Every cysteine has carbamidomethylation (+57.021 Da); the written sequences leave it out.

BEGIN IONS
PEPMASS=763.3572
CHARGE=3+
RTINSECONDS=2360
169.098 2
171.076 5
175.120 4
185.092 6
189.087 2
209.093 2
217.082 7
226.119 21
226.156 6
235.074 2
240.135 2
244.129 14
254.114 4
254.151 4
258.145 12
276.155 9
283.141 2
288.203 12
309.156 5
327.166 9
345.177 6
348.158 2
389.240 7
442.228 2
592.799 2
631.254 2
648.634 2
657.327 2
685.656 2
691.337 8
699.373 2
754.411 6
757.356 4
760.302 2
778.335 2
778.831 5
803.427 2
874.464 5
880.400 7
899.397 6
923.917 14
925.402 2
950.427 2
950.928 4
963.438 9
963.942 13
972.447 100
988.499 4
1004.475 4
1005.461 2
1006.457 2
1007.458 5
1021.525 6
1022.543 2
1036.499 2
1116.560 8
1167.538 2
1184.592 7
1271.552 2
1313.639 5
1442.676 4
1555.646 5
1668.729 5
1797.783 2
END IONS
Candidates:
1. TDKPSSTEEEYFAREEIEK (99%)
Elemental formula: C98H150N24O39 | Calculated monoisotopic mass: 2287.0492 Da | Precursor error: +0.2 ppm | Explained intensity: 67% | Backbone bonds with an ion: 12 of 18 | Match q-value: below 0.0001
Peak identities: 276.155 y2; 389.240 y3; 803.427 y6; 874.464 y7; 1021.525 y8; 1184.592 y9; 592.799 y9++; 1313.639 y10; 657.327 y10++; 1442.676 y11; 880.400 y14++; 923.917 y15++; 972.447 y16++; 648.634 y16+++; 1036.499 y17++; 691.337 y17+++; 217.082 b2; 345.177 b3; 442.228 b4; 950.427 b16++; 258.145 y2-H2O; 963.438 y16-H2O++; 963.942 y16-NH3++; 327.166 b3-H2O; 189.087 a2; 757.356 p-H2O+++; 185.092 internal-PS; 226.156 internal-KP; 244.129 internal-DK; 631.254 internal-PSSTEE; 950.928 b16++ isotope

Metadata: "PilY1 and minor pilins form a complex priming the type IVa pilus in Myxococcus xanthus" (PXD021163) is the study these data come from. Taxonomy: Myxococcus xanthus DK 1622. Sample details: strain: DK1622 derivative. The enzyme used for digestion was trypsin. The measurements were made on Q Exactive.